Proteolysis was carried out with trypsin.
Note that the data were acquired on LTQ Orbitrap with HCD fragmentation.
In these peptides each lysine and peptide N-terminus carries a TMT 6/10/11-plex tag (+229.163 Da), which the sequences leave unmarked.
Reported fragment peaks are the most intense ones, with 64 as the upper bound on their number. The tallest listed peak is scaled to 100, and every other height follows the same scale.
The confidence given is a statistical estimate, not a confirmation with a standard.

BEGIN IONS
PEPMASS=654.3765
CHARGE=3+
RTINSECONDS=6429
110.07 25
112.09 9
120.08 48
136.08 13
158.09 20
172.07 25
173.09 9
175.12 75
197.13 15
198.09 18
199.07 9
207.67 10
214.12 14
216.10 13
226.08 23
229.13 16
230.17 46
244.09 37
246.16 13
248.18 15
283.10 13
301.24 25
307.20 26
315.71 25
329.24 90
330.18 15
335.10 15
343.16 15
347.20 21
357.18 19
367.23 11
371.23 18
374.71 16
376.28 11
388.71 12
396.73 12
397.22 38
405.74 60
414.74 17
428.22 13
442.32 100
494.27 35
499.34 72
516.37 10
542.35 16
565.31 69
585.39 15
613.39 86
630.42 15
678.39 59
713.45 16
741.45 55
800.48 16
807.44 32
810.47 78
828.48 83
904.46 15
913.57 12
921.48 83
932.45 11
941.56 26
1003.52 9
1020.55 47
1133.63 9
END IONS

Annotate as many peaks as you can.
| m/z | ion |
|---|---|
| 442.32 | b2 |
| 329.24 | b1 |
| 613.39 | b4 |
| 921.48 | y8 |
| 828.48 | b6 |
| 810.47 | b6-H2O |
| 175.12 | y1 |
| 499.34 | b3 |
| 565.31 | y5 |
| 678.39 | y6 |
| 741.45 | b5 |
| 120.08 | imm F |
| 1020.55 | y9 |
| 230.17 | tag ion |
| 244.09 | internal NE |
| 494.27 | y4 |
| 807.44 | y7 |
| 941.56 | b7 |
| 301.24 | a1 |
| 172.07 | internal GN |
| 226.08 | internal NE-H2O |
| 347.20 | y3 |
| 158.09 | y1-NH3 |
| 357.18 | internal NEL |
| 198.09 | internal QS-H2O |
| 229.13 | y2-NH3 |
| 800.48 | a6 |
| 713.45 | a5 |
| 904.46 | y8-NH3 |
| 330.18 | y3-NH3 |
| 585.39 | a4 |
| 343.16 | internal VNE |
| 214.12 | internal VN |
| 246.16 | y2 |
| 428.22 | internal NELA |
| 216.10 | internal QS |
| 913.57 | a7 |
| 1003.52 | y9-NH3 |
| 1133.63 | y10 |
| 112.09 | imm R-NH3 |
| 173.09 | internal TA |

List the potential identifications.
- VIGNQSLVNELAFTAR (90%)

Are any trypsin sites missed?
None were missed.